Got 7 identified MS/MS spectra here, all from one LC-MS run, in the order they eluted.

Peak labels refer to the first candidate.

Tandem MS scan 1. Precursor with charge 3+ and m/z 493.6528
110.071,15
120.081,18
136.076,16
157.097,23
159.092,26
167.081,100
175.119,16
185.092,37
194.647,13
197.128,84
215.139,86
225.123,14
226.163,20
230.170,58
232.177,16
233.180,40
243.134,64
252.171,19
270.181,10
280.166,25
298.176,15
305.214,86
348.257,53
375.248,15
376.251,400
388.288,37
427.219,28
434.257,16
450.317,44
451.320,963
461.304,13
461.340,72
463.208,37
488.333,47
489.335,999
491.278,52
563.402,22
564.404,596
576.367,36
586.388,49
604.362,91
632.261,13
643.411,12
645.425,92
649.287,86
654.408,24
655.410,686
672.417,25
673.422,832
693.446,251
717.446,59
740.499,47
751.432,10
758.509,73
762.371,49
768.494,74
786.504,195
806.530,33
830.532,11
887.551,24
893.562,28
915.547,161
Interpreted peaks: [(489.335, "b2"), (451.320, "y1"), (673.422, "b4"), (655.410, "b4-H2O"), (564.404, "y2"), (376.251, "b1"), (693.446, "y3"), (786.504, "b5"), (915.547, "b6"), (167.081, "int PS-H2O"), (645.425, "a4"), (305.214, "cleaved tag"), (215.139, "int LE-CO"), (768.494, "b5-H2O"), (758.509, "a5"), (461.340, "a2"), (243.134, "int LE"), (348.257, "a1"), (586.388, "b3"), (185.092, "int PS"), (806.530, "y4"), (427.219, "int PSLE"), (893.562, "y5"), (280.166, "int LPS-H2O"), (887.551, "a6"), (157.097, "int PS-CO"), (226.163, "y1 2+"), (298.176, "int LPS"), (225.123, "int LE-H2O")]
Candidate sequences:
  [+304.2071]-ALPSLELK[+304.2071] (confidence 99%)
PTMs: a TMTpro tag on the N-terminus and a TMTpro tag on K8; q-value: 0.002; Protein's organism: Rattus norvegicus

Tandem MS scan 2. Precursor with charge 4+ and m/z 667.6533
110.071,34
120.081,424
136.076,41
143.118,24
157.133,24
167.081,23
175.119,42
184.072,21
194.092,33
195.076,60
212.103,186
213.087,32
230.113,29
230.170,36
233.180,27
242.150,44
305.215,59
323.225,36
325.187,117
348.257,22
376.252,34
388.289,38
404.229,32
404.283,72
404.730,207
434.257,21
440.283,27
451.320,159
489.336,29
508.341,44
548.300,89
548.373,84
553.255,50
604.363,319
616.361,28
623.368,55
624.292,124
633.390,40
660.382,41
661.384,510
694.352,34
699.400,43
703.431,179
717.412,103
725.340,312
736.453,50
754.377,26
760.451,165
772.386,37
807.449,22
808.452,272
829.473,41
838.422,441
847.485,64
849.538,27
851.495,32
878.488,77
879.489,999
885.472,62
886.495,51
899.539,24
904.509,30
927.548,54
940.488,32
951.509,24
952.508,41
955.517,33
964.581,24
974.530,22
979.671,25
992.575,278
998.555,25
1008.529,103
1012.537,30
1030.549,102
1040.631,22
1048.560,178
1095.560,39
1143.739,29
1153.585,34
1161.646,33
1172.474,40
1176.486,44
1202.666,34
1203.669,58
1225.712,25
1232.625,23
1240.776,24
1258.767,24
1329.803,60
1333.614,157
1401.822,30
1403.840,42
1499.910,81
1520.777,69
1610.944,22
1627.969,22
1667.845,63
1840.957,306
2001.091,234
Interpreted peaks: [(451.320, "y1"), (717.412, "b4"), (548.373, "y2"), (1499.910, "y8"), (404.283, "b1"), (1329.803, "y6"), (305.215, "cleaved tag"), (927.548, "b6"), (699.400, "b4-H2O"), (136.076, "imm Y"), (1143.739, "y4"), (616.361, "b3"), (1225.712, "b9"), (1258.767, "y5"), (1627.969, "y9"), (1040.631, "b7"), (1610.944, "y9-NH3")]
Candidate sequences:
  [+304.2071]-VPDTPLLQGIADYK[+304.2071]PK[+304.2071] (confidence 90%)
PTMs: a TMTpro tag on the N-terminus, a TMTpro tag on K14 and a TMTpro tag on K16; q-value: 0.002; Protein's organism: Rattus norvegicus

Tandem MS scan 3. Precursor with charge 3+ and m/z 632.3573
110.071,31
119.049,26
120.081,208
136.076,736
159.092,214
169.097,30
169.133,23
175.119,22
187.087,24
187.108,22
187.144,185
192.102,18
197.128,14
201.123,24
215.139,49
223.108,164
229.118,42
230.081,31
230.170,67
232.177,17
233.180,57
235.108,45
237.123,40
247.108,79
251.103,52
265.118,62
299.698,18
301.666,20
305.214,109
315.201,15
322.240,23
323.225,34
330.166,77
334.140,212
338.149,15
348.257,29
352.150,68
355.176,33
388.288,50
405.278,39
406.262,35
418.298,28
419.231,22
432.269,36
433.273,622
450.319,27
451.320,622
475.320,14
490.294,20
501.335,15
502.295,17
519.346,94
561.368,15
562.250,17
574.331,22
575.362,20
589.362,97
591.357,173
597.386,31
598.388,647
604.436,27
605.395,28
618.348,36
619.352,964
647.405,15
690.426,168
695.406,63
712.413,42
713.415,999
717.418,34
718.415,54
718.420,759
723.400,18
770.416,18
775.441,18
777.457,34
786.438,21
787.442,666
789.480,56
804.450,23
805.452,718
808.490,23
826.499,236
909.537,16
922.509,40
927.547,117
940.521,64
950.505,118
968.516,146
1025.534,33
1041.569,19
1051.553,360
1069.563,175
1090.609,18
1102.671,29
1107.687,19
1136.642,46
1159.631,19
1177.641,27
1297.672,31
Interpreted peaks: [(713.415, "y3"), (619.352, "b2"), (718.420, "b3"), (136.076, "imm Y"), (805.452, "b4"), (787.442, "b4-H2O"), (598.388, "y2"), (433.273, "b1"), (451.320, "y1"), (1051.553, "b6-H2O"), (826.499, "y4"), (159.092, "imm W"), (334.140, "int SYT-H2O"), (120.081, "imm F"), (187.144, "int TI-CO"), (1069.563, "b6"), (591.357, "a2"), (690.426, "a3"), (223.108, "int SY-CO"), (968.516, "b5"), (950.505, "b5-H2O"), (927.547, "y5"), (305.214, "cleaved tag"), (247.108, "int YT-H2O"), (330.166, "int TID"), (352.150, "int SYT"), (940.521, "a5"), (695.406, "y3-H2O"), (265.118, "int YT"), (251.103, "int SY"), (215.139, "int TI"), (229.118, "int ID"), (237.123, "int YT-CO"), (405.278, "a1"), (777.457, "a4"), (1297.672, "b8"), (169.097, "int VS-H2O"), (1177.641, "y7"), (201.123, "int ID-CO"), (808.490, "y4-H2O"), (187.108, "int VS"), (1041.569, "a6"), (1159.631, "y7-H2O"), (299.698, "y2 2+"), (1090.609, "y6"), (909.537, "y5-H2O"), (197.128, "int TI-H2O")]
Candidate sequences:
  [+304.2071]-QWVSYTIDFK[+304.2071] (confidence 99%)
PTMs: a TMTpro tag on the N-terminus and a TMTpro tag on K10; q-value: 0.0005; Protein's organism: Rattus norvegicus

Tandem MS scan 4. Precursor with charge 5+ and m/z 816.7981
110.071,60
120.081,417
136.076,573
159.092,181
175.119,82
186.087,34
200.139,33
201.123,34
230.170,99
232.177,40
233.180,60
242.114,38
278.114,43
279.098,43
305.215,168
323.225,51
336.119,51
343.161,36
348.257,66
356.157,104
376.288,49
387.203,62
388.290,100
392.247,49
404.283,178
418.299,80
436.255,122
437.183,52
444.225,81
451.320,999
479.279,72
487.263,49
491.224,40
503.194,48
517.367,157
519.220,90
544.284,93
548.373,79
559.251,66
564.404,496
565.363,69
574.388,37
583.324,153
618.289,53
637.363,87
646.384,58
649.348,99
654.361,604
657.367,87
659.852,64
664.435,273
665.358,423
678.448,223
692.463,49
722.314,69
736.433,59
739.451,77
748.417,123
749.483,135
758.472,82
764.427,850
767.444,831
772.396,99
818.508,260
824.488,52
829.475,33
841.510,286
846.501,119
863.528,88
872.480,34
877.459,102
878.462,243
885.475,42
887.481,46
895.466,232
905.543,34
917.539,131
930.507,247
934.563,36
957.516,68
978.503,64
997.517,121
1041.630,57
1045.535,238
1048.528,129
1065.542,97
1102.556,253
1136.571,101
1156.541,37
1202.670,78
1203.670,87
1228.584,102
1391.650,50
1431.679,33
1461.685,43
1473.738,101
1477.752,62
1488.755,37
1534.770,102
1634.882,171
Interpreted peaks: [(451.320, "y1"), (764.427, "b4"), (136.076, "imm Y"), (564.404, "y2"), (665.358, "b3"), (841.510, "y4"), (895.466, "b5"), (678.448, "y3"), (159.092, "imm W"), (305.215, "cleaved tag"), (356.157, "int PSGN"), (877.459, "b5-H2O"), (519.220, "int PSGNY"), (637.363, "a3"), (479.279, "b2"), (978.503, "b6-H2O"), (736.433, "a4"), (1041.630, "y6"), (618.289, "int PSGNYV"), (824.488, "y4-NH3"), (392.247, "b1"), (503.194, "int DNIC[+57.0215]"), (1461.685, "b10"), (242.114, "int PSG"), (1156.541, "b7"), (343.161, "int LDN")]
Candidate sequences:
  [+304.2071]-SSWVMTC[+57.0215]AYAPSGNYVAC[+57.0215]GGLDNIC[+57.0215]SIYNLK[+304.2071] (confidence 90%)
PTMs: a TMTpro tag on the N-terminus, carbamidomethylation on C7, carbamidomethylation on C18, carbamidomethylation on C25 and a TMTpro tag on K31; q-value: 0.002
Probable second peptide in the scan: [+304.2071]-AGSEVEWAEDLALDLGPQSR, 3+, precursor 816.42. Ions: y1 175.119, y4 487.263, y5 544.284, b4 649.348, y6 657.367, b5 748.417, y7 772.396, y8 885.475

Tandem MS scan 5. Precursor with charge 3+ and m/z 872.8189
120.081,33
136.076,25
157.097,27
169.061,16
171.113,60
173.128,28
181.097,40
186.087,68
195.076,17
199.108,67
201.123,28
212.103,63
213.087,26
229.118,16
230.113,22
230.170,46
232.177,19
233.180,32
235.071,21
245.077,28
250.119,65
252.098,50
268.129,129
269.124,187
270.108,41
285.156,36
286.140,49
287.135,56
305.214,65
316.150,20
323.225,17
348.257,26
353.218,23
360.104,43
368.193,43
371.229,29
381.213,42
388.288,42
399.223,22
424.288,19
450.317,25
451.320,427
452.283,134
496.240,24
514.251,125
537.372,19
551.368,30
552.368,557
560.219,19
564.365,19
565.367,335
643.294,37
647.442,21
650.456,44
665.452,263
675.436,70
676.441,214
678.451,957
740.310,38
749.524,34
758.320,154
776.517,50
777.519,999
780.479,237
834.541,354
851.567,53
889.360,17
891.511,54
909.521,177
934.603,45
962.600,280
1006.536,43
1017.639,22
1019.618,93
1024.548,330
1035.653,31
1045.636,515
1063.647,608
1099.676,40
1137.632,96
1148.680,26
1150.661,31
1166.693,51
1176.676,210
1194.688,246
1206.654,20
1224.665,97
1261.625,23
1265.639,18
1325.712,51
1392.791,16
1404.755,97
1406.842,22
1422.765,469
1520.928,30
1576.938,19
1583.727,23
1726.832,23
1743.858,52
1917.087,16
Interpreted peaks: [(777.519, "b4"), (678.451, "b3"), (1063.647, "b7"), (552.368, "y2"), (1045.636, "b7-H2O"), (1422.765, "y10"), (451.320, "y1"), (834.541, "b5"), (565.367, "b2"), (1024.548, "y6"), (962.600, "b6"), (665.452, "y3"), (1194.688, "b8"), (780.479, "y4"), (1176.676, "b8-H2O"), (269.124, "int GQT-H2O"), (909.521, "y5"), (452.283, "b1"), (268.129, "int PTS-H2O"), (514.251, "int PTSLD"), (1404.755, "y10-H2O"), (1224.665, "y8"), (1137.632, "y7"), (186.087, "int GQ"), (199.108, "int PT"), (305.214, "cleaved tag"), (212.103, "int QT-H2O"), (171.113, "int PT-CO"), (287.135, "int GQT"), (891.511, "y5-H2O"), (1166.693, "a8"), (1325.712, "y9"), (286.140, "int PTS"), (934.603, "a6"), (650.456, "a3"), (1006.536, "y6-H2O"), (360.104, "int DED"), (181.097, "int PT-H2O"), (643.294, "int PTSLDE"), (285.156, "int VGQ"), (749.524, "a4"), (120.081, "imm F"), (1035.653, "a7"), (245.077, "int DE"), (173.128, "int SL-CO"), (201.123, "int SL"), (157.097, "int VG"), (399.223, "int PTSL"), (230.113, "int QT"), (647.442, "y3-H2O"), (316.150, "int SLD"), (1206.654, "y8-H2O"), (424.288, "a1"), (537.372, "a2"), (229.118, "int LD"), (1392.791, "b10")]
Candidate sequences:
  [+304.2071]-FLLVGQTMPTSLDEDLTK[+304.2071] (confidence 99%)
PTMs: a TMTpro tag on the N-terminus and a TMTpro tag on K18; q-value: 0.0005; Protein's organism: Rattus norvegicus

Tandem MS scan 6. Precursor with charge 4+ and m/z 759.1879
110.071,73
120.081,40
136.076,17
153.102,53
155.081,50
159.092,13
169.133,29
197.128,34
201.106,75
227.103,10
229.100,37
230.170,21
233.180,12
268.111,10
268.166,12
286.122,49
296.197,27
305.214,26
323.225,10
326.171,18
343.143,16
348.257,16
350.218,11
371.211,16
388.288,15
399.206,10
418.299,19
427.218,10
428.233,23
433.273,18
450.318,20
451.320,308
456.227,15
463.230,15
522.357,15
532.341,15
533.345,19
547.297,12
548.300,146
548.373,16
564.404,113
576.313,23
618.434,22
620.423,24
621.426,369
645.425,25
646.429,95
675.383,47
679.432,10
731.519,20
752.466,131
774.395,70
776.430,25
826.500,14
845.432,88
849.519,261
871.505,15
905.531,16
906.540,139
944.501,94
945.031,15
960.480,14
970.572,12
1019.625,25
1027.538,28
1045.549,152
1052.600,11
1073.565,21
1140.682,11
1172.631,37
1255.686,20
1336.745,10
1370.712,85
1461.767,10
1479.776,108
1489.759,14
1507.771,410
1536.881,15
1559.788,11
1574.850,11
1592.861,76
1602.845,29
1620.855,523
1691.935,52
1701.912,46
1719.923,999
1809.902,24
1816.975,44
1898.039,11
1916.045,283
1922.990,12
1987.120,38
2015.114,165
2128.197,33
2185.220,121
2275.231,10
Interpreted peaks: [(1719.923, "b13"), (1620.855, "b12"), (1507.771, "b11"), (621.426, "y3"), (451.320, "y1"), (1916.045, "b15"), (849.519, "y5"), (2015.114, "b16"), (1045.549, "b7"), (548.300, "b2"), (906.540, "y6"), (752.466, "y4"), (2185.220, "b18"), (564.404, "y2"), (1479.776, "a11"), (944.501, "b6"), (845.432, "b5"), (1370.712, "b10"), (1592.861, "a12"), (201.106, "int PM-CO"), (110.071, "imm H"), (774.395, "b4"), (1691.935, "a13"), (155.081, "int GP"), (286.122, "int GPM"), (675.383, "int PLDHLV"), (1701.912, "b13-H2O"), (1816.975, "b14"), (1987.120, "a16"), (229.100, "int PM"), (197.128, "int VP"), (2128.197, "b17"), (1602.845, "b12-H2O"), (169.133, "int VP-CO"), (1027.538, "b7-H2O"), (296.197, "int VPV"), (305.214, "cleaved tag"), (1019.625, "y7"), (576.313, "int PLDHL"), (1255.686, "b9"), (326.171, "int PLD"), (433.273, "b1"), (343.143, "int GPMG"), (463.230, "int PLDH"), (1489.759, "b11-H2O"), (268.166, "int LGP"), (350.218, "int HLV"), (1898.039, "b15-H2O"), (227.103, "int PE"), (427.218, "int TPLD"), (399.206, "int LGPM")]
Candidate sequences:
  [+304.2071]-QDPEAVTPLDHLVPVVLGPMGLK[+304.2071] (confidence 99%)
PTMs: a TMTpro tag on the N-terminus and a TMTpro tag on K23; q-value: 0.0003

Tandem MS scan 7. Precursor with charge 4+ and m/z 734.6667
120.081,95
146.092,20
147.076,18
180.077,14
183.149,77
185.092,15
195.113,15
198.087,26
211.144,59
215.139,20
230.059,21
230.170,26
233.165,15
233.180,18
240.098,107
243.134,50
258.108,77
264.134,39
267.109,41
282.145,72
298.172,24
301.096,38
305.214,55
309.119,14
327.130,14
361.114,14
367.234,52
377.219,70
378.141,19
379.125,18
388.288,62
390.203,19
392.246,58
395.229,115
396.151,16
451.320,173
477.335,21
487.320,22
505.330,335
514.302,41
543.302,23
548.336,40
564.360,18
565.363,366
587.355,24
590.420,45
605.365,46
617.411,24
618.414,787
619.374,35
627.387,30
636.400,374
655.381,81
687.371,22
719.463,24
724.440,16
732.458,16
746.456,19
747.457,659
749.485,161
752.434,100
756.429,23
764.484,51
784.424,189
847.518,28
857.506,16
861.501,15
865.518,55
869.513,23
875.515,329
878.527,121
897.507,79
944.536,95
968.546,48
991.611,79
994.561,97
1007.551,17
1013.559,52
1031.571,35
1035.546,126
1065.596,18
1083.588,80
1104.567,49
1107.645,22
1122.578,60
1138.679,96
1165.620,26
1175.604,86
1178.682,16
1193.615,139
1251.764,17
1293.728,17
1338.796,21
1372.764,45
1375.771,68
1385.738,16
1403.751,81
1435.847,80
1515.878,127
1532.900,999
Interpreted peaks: [(1532.900, "y11"), (618.414, "b3"), (747.457, "b4"), (636.400, "y3"), (565.363, "y2"), (505.330, "b2"), (875.515, "b5"), (451.320, "y1"), (749.485, "y4"), (1193.615, "b8"), (1515.878, "y11-NH3"), (1035.546, "b6"), (878.527, "y5"), (395.229, "int LPPS"), (240.098, "int EQ-H2O"), (1138.679, "y7"), (120.081, "imm F"), (1175.604, "b8-H2O"), (655.381, "int PPSIFL"), (1403.751, "b10"), (1435.847, "y10"), (991.611, "y6"), (258.108, "int EQ"), (183.149, "int PL-CO"), (282.145, "int PPS"), (1122.578, "b7"), (211.144, "int PL"), (392.246, "b1"), (305.214, "cleaved tag"), (243.134, "int IE"), (1104.567, "b7-H2O"), (605.365, "int PLPPSI"), (590.420, "a3"), (548.336, "y2-NH3"), (264.134, "int PPS-H2O"), (619.374, "y3-NH3"), (847.518, "a5"), (1165.620, "a8"), (719.463, "a4"), (687.371, "int PSIFLE"), (487.320, "b2-H2O"), (477.335, "a2"), (1338.796, "y9"), (215.139, "int IE-CO"), (390.203, "int FLE"), (1007.551, "a6"), (1251.764, "y8"), (1385.738, "b10-H2O"), (857.506, "b5-H2O"), (732.458, "y4-NH3"), (195.113, "int PP"), (185.092, "int PS"), (861.501, "y5-NH3")]
Candidate sequences:
  [+304.2071]-SLIEQC[+57.0215]SAPLPPSIFLELANK[+304.2071] (confidence 99%)
PTMs: a TMTpro tag on the N-terminus, carbamidomethylation on C6 and a TMTpro tag on K21; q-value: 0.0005

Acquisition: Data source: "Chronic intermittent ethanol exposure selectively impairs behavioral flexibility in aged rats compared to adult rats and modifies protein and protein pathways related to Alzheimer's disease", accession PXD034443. Sample source (organism): Rattus norvegicus. Sample details: material: hippocampus; time: aged (70 weeks old at start); tmt mix: ethanol gavage and water gavage rats; fraction: 13. Protease: trypsin. Instrument | Q Exactive HF.